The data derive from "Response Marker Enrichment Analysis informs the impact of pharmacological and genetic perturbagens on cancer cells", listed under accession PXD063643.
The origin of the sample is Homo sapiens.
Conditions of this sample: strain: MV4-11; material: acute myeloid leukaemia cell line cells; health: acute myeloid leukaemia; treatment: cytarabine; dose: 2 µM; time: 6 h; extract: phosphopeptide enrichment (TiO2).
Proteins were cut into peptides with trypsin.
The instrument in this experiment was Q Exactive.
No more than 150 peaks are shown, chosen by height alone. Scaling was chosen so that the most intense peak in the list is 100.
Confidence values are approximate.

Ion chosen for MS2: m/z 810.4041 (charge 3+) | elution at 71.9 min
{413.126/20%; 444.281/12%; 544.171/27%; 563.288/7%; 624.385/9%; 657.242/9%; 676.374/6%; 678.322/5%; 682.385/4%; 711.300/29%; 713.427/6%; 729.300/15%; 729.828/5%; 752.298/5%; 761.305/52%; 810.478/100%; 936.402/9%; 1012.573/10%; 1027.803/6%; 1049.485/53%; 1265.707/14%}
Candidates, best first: {"QLDEVLAS[Phospho]IDALT[Phospho]EVVAAVKGK": "tentative, 60%"}
Neutral mass: 2428.190 Da
Marked peaks:
1049.485 b9
1265.707 y12
936.402 b8